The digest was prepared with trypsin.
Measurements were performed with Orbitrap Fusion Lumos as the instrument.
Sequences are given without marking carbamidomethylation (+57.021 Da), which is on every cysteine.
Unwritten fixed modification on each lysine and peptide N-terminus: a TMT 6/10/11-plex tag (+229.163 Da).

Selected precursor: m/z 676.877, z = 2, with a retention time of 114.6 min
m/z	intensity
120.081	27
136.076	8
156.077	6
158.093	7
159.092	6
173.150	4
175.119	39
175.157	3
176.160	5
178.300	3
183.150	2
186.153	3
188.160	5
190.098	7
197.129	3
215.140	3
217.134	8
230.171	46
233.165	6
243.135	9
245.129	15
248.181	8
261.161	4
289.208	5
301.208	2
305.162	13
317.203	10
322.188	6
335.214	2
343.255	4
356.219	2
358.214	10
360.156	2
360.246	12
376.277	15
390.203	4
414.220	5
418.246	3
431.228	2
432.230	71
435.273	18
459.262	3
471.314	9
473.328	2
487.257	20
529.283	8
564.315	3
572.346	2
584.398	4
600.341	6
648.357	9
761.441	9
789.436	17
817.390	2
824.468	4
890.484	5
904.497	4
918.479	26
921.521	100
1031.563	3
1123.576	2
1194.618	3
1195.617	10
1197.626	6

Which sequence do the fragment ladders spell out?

Precursor neutral mass is 1351.739 Da (m/z 676.877, charge state 2+).

y ions: C-terminus first, starting mass water plus a proton (19.018):
y1 175.119: +156.101 = R
y2 322.188: +147.069 = F
y3 435.273: +113.085 = L/I
y4 564.315: +129.042 = E
y6 824.468: +260.153 = a mass that would fit F + L/I
y7 921.521: +97.053 = P
From: last y ion; to: whole peptide (MH+); difference: 431.23 = a mass that would fit A + M, or D + S, after taking off the terminal +229.16

In the b series, reading runs from the N-terminus and begins at a proton (1.007):
b1 317.203: +316.196 = S with the terminal +229.16
b2 432.230: +115.027 = D
b3 529.283: +97.053 = P
b5 789.436: +260.153 = a mass that would fit F + L/I
b6 918.479: +129.043 = E
b7 1031.563: +113.084 = L/I
Beyond the last b ion, up to the whole peptide (MH+, less water): 303.17 = a mass that would fit F + R

Result: SDP[260.153 Da]ELFR, incomplete where a mass is shown. Leu and Ile weigh the same, so both are written L.

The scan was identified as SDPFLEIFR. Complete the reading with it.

FL weighs 260.152, for the gap of 260.153.
Peptide mass: 1351.734 Da (calculated).

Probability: 99%
Assigned peaks:
ion	m/z
immonium F	120.081
y1-NH3	158.093
y1	175.119
int(LE-CO)	215.140
int(PF-CO)	217.134
tag ion	230.171
int(FL-CO)	233.165
int(LE)	243.135
int(PF)	245.129
int(FL)	261.161
a1	289.208
y2-NH3	305.162
b1	317.203
y2	322.188
int(LEI)	356.219
int(PFL)	358.214
int(DPF)	360.156
int(FLE)	390.203
b2-H2O	414.220
y3-NH3	418.246
b2	432.230
y3	435.273
int(PFLE)	487.257
b3	529.283
y4	564.315
int(PFLEI)	600.341
a5	761.441
b5	789.436
y6	824.468
a6	890.484
y7-NH3	904.497
b6	918.479
y7	921.521
b7	1031.563